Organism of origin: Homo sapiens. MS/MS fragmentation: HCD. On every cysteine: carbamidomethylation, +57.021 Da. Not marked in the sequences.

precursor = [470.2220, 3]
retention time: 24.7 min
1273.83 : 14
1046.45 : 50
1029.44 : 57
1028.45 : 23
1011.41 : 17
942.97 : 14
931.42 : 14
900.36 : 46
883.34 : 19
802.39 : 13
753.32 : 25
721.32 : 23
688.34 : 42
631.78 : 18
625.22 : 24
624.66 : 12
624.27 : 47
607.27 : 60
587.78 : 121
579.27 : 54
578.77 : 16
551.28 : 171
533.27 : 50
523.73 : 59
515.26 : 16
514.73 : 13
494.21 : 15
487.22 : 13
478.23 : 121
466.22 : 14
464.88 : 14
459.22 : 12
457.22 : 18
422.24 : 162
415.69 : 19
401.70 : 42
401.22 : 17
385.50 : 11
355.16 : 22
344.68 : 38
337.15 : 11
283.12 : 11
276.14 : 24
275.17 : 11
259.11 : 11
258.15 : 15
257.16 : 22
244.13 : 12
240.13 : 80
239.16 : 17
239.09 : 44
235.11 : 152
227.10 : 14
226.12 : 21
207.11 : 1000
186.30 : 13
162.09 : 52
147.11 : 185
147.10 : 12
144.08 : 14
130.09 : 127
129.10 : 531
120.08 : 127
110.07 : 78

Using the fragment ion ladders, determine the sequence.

The precursor is at m/z 470.2220, its charge is 3+, and its neutral mass is 1407.644 Da.

With water plus a proton (19.018) as the starting point, the y ladder from the C-terminus reads:
y1 147.11: +128.09 = K
y2 275.17: +128.06 = Q
y3 422.24: +147.07 = F
y4 551.28: +129.04 = E
y5 688.34: +137.06 = H
y6 802.39: +114.05 = N
y7 931.42: +129.03 = E
y8 1046.45: +115.03 = D
Difference between MH+ and the last y ion: 362.20 = a stretch of undetermined residues

The b series is read from the N-terminus and starts from a proton (1.007):
b2 235.11: +234.10 = a gap that may be A + Y, or F + S, or H + P (this step gives no order)
b4 478.23: +243.12 = a gap that may be D + K, or G + W, or R + S (this step gives no order)
b5 607.27: +129.04 = E
b6 721.32: +114.05 = N

b 235.11 plus y 1046.45 differs from the neutral mass plus two protons by 128.10 = K

That gives {234.10}KDENHEFQK; these steps do not settle the rest.

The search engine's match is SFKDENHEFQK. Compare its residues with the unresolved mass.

- SF: calculated 234.100, observed 234.10
The whole peptide comes to 1407.642 Da, against 1407.644 measured.

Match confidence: high, 99%
Fragment annotation:
147.11	y1
275.17	y2
422.24	y3
551.28	y4
688.34	y5
344.68	y5^2
802.39	y6
401.70	y6^2
931.42	y7
466.22	y7^2
1046.45	y8
523.73	y8^2
587.78	y9^2
235.11	b2
478.23	b4
607.27	b5
721.32	b6
494.21	b8^2
631.78	b10^2
129.10	y1-H2O
130.09	y1-NH3
257.16	y2-H2O
258.15	y2-NH3
533.27	y4-H2O
457.22	y7-H2O^2
1028.45	y8-H2O
1029.44	y8-NH3
578.77	y9-H2O^2
579.27	y9-NH3^2
207.11	a2
244.13	int(KD)
276.14	int(FQ)
110.07	Imm-H
120.08	Imm-F